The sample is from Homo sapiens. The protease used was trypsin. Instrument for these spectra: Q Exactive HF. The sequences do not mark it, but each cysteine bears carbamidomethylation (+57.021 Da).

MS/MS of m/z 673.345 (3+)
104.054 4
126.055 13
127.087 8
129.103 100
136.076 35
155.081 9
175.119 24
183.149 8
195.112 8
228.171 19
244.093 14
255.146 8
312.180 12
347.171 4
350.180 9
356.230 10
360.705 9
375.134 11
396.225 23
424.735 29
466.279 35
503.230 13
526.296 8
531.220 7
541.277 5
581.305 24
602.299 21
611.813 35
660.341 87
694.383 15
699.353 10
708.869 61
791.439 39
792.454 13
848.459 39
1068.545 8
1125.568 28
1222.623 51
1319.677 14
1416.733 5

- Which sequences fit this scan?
  #1 VKQDMPPPGGYGPIDYKR (confidence 0.98)

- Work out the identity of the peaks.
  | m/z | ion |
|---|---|
| 175.12 | y1 |
| 466.28 | y3 |
| 581.31 | y4 |
| 694.38 | y5 |
| 791.44 | y6 |
| 396.23 | y6++ |
| 848.46 | y7 |
| 424.74 | y7++ |
| 1068.55 | y9 |
| 1125.57 | y10 |
| 1222.62 | y11 |
| 611.81 | y11++ |
| 1319.68 | y12 |
| 660.34 | y12++ |
| 1416.73 | y13 |
| 708.87 | y13++ |
| 228.17 | b2 |
| 356.23 | b3 |
| 602.30 | b5 |
| 699.35 | b6 |
| 350.18 | b6++ |
| 127.09 | internal PG-CO |
| 155.08 | internal PG |
| 195.11 | internal PP |
| 244.09 | internal QD |
| 375.13 | internal QDM |
| 503.23 | internal KQDM |
| 104.05 | Imm-M |
| 136.08 | Imm-Y |